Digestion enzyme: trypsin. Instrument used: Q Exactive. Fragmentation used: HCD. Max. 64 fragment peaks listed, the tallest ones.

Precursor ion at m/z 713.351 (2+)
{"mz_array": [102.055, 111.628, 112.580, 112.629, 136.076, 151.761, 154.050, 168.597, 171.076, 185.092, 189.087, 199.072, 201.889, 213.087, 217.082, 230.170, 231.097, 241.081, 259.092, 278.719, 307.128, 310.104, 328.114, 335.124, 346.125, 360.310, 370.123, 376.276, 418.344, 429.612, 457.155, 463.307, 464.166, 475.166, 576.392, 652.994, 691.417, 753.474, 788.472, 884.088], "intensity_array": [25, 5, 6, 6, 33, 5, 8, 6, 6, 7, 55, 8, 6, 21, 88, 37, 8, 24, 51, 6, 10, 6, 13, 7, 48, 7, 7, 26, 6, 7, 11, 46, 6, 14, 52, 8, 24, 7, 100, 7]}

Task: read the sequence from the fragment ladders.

Since the precursor at m/z 713.351 has charge 2+, its neutral mass is 1424.687 Da.

From the C-terminus, the y series, with water plus one proton (19.018) as its origin:
y1 376.276: +357.258 = K(+229.16)
y2 463.307: +87.031 = S
y3 576.392: +113.085 = L/I
y4 691.417: +115.025 = D
y5 788.472: +97.055 = P
Delta (MH+ - last y): 637.22 = unidentified residues

b fragments, read from the N-terminus, starting with one proton (1.007):
b2 217.082: +216.075 = possibly D + T, or E + S
b3 346.125: +129.043 = E
b4 475.166: +129.041 = E

Across the two ladders, b 475.166 to the complement of y 788.472: 163.06 = Y

That gives <216.075>EEYPDLSK[TMT6plex]; these steps do not settle the rest. Mass does not tell L from I, so L stands for either.

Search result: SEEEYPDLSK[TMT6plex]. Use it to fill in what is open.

SE weighs 216.075, for the gap of 216.075.
Its calculated mass is 1424.687 Da, and the precursor gives 1424.687.

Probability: 0.99
Fragment assignments: 376.276 (y1), 463.307 (y2), 576.392 (y3), 691.417 (y4), 788.472 (y5), 217.082 (b2), 346.125 (b3), 475.166 (b4), 199.072 (b2-H2O), 328.114 (b3-H2O), 457.155 (b4-H2O), 189.087 (a2), 185.092 (internal PD-CO), 213.087 (internal PD), 231.097 (internal EE-CO), 241.081 (internal EE-H2O), 259.092 (internal EE), 102.055 (imm E), 136.076 (imm Y), 230.170 (intact tag)